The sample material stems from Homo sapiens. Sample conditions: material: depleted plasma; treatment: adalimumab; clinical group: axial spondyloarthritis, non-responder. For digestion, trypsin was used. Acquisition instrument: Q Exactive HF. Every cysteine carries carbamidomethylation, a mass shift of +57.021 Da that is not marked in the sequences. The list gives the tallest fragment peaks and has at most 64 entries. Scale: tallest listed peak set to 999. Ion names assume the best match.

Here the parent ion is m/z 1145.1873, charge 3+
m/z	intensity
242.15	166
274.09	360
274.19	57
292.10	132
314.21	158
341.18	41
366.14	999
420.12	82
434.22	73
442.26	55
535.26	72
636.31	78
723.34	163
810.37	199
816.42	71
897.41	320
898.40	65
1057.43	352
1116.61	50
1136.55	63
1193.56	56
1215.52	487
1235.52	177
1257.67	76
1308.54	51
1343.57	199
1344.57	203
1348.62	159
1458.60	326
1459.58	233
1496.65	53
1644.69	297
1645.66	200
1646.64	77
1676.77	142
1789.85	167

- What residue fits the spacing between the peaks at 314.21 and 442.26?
  The residue matching the gap of 128.05 is glutamine (Q), residue mass 128.06.

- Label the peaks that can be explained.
  274.19 -> y2, 434.22 -> y3, 535.26 -> y4, 636.31 -> y5, 723.34 -> y6, 810.37 -> y7, 897.41 -> y8, 1057.43 -> y9, 1215.52 -> y11, 1343.57 -> y12, 1458.60 -> y13, 1644.69 -> y14, 1496.65 -> y27++, 314.21 -> b3, 442.26 -> b4, 1257.67 -> b12, 1676.77 -> b16, 1789.85 -> b17, 1136.55 -> b21-H2O++, 242.15 -> internal LQ, 341.18 -> internal PN[Deamidated]K, 420.12 -> internal CSGD, 1344.57 -> y12 iso1

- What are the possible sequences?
  SLLQPN[Deamidated]KFGGTICSGDIWDQASCSSSTTCVR - 0.85

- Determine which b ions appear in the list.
  b3, b4, b12, b16 and b17.

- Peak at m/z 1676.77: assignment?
  m/z 1676.77 is due to b16, that is, the first 16 residues (SLLQPNKFGGTICSGD), charge 1+.